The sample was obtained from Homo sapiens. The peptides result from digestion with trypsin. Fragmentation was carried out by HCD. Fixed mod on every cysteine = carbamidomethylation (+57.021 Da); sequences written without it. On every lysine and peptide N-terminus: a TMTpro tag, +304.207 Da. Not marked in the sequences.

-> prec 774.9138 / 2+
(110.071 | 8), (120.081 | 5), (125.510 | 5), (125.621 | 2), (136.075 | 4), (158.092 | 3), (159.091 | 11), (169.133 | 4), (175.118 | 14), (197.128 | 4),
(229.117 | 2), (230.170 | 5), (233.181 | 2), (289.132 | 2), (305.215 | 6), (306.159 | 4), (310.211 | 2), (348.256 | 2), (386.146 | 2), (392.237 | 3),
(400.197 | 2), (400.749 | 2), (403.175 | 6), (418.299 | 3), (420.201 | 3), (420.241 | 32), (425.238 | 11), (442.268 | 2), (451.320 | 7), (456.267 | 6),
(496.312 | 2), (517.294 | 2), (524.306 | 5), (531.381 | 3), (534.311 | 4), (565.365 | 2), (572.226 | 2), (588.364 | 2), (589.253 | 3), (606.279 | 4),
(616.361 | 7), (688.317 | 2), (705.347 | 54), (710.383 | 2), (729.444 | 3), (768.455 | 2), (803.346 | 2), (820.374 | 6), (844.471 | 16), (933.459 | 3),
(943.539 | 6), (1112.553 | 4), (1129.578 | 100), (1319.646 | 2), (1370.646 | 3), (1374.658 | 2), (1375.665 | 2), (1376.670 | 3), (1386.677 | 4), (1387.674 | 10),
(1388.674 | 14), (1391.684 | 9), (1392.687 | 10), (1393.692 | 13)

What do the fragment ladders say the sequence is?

The uncharged mass of the precursor at m/z 774.9138 (2+) is 1547.813 Da.

Reading the y ions from the C-terminus, with water plus a proton (19.018) as the start:
y1 175.118: +156.100 = R
y2 306.159: +131.041 = M
y3 420.201: +114.042 = N
y4 606.279: +186.078 = W
y5 705.347: +99.068 = V
y6 820.374: +115.027 = D
y7 933.459: +113.085 = L/I
y9 1129.578: +196.119 = a gap (could be P + V, in either order)
What is left from the last y ion to MH+: 419.24 = D with the terminal +304.21

Reading from the N-terminal end, the b series starts at a proton (1.007):
b1 420.241: +419.234 = D with the terminal +304.21
b2 517.294: +97.053 = P
b3 616.361: +99.067 = V
b4 729.444: +113.083 = L/I
b5 844.471: +115.027 = D
b6 943.539: +99.068 = V

The assignment is DPVLDVWNMR, and calculation gives its mass as 1547.809 Da. The masses do not tell L from I, so that choice is not read from the ladders.

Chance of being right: 99%
Assigned peaks: 158.092 -> y1-NH3+, 159.091 -> immonium W, 169.133 -> int(PV-CO), 175.118 -> y1+, 197.128 -> int(PV), 229.117 -> int(LD), 289.132 -> y2-NH3+, 305.215 -> tag ion, 306.159 -> y2+, 310.211 -> int(PVL), 400.197 -> int(VWN), 403.175 -> y3-NH3+, 420.201 -> y3+, 420.241 -> b1+, 425.238 -> int(PVLD), 517.294 -> b2+, 524.306 -> int(PVLDV), 588.364 -> a3+, 589.253 -> y4-NH3+, 606.279 -> y4+, 616.361 -> b3+, 688.317 -> y5-NH3+, 705.347 -> y5+, 710.383 -> int(PVLDVW), 729.444 -> b4+, 803.346 -> y6-NH3+, 820.374 -> y6+, 844.471 -> b5+, 933.459 -> y7+, 943.539 -> b6+, 1112.553 -> y9-NH3+, 1129.578 -> y9+